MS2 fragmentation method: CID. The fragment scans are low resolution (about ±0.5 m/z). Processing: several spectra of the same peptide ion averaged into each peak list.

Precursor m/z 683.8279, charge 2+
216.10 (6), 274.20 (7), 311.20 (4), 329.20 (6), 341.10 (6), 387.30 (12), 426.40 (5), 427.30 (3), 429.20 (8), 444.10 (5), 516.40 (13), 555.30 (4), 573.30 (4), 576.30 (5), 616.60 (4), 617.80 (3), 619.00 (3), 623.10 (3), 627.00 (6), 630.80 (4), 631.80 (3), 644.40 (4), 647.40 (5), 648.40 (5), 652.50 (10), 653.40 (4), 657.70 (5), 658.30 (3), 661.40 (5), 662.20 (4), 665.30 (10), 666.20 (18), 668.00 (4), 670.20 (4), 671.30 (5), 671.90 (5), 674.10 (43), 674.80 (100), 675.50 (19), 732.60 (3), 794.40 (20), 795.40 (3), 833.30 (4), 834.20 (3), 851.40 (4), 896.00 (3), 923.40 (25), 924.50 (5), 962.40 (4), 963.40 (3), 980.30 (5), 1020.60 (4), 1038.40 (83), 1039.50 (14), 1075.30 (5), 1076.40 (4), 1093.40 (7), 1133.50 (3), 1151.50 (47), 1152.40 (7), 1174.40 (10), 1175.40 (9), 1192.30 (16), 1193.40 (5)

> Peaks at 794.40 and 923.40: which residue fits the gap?
Here the gap is 129.00, a match for glutamate (E) with its residue mass of 129.04.

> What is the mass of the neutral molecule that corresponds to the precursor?
It comes to 1365.641 Da, via (m/z − 1.00728) × 2.

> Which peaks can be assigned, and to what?
- b2, 216.10
- y2, 274.20
- b3-H2O, 311.20
- b3, 329.20
- y3, 387.30
- b4, 444.10
- y4, 516.40
- b5-H2O, 555.30
- b5, 573.30
- y9++, 576.30
- y5-H2O, 661.40
- b6-H2O, 670.20
- b6-NH3, 671.30
- p-H2O++, 674.80
- y6, 794.40
- y6 isotope, 795.40
- b7-H2O, 833.30
- b7-H2O isotope, 834.20
- b7, 851.40
- y7, 923.40
- y7 isotope, 924.50
- b8-H2O, 962.40
- b8, 980.30
- y8, 1038.40
- y8 isotope, 1039.50
- b9, 1093.40
- y9-H2O, 1133.50
- y9, 1151.50
- y9 isotope, 1152.40
- b10-H2O, 1174.40
- b10-H2O isotope, 1175.40

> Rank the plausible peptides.
NTLDEDYELVR, 99%

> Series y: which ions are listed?
y2, y3, y4, y6, y7, y8 and y9.

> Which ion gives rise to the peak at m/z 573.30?
m/z 573.30 is assigned as b5, that is, the first 5 residues (NTLDE), charge 1+.